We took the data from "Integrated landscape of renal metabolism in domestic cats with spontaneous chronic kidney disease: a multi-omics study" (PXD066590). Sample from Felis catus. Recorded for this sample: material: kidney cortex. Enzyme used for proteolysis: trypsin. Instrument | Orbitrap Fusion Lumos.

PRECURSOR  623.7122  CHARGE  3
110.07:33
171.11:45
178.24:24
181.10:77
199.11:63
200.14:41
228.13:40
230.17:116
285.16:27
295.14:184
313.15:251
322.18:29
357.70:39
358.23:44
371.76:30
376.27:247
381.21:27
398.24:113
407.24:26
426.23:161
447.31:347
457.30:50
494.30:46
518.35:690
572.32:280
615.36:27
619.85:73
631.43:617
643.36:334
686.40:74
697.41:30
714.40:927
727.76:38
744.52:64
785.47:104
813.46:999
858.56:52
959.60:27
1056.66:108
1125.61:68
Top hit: [+229.1629]-GAVDAAVPTNIIAAK[+229.1629]
Match confidence: 99%
Precursor mass error: +0.6 ppm; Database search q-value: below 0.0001; Protein match: V-type proton ATPase subunit H (ATP6V1H, A0ABI7XEG8); Order taken from the database: G1-A2
Peak annotations:
376.27	y1
447.31	y2
518.35	y3
631.43	y4
744.52	y5
858.56	y6
959.60	y7
1056.66	y8
358.23	b2
457.30	b3
572.32	b4
643.36	b5
714.40	b6
813.46	b7
1125.61	b10
615.36	a5
686.40	a6
785.47	a7
171.11	internal-AV
181.10	internal-PT-H2O
199.11	internal-PT
200.14	internal-NI-CO
228.13	internal-NI
295.14	internal-PTN-H2O
313.15	internal-PTN
426.23	internal-PTNI
230.17	cleaved tag